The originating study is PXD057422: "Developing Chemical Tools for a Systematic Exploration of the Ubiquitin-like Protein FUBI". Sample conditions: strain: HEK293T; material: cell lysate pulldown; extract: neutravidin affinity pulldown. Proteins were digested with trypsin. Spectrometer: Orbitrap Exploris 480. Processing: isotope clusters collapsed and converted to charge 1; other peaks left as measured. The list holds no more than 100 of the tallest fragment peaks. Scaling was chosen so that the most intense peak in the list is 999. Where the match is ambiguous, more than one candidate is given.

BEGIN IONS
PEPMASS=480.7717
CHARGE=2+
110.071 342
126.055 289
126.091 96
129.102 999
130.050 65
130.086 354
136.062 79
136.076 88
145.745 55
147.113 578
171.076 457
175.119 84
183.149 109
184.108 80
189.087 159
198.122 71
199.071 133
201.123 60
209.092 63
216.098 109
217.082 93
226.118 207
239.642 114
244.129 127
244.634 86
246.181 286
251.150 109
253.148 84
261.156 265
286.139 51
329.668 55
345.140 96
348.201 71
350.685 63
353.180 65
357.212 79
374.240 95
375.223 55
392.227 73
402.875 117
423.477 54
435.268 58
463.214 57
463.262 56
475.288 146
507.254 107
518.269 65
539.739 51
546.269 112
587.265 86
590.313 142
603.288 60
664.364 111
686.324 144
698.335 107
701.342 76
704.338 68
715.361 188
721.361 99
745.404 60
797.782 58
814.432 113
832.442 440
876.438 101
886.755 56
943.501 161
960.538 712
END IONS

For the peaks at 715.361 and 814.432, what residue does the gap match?
The interval measures 99.071 and matches valine (V), residue mass 99.068.

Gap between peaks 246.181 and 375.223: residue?
Taking the difference yields 129.042, in agreement with glutamate (E), residue mass 129.043.

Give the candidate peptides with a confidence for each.
KSQELEVK, probability 99%

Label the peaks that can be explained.
129.102 [y_1-18], 130.086 [y_1-17], 147.113 [y_1], 198.122 [b_2-18], 246.181 [y_2], 345.140 [internal-SQE], 357.212 [y_3-18], 375.223 [y_3], 698.335 [b_6-17], 715.361 [b_6], 745.404 [y_6], 814.432 [b_7], 832.442 [y_7], 960.538 [parent]

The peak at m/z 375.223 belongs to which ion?
The identity of the m/z 375.223 peak is y_3: the last 3 residues (EVK), charge 1+.

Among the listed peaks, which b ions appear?
b6 and b7.

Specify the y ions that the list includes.
y1, y2, y3, y6 and y7.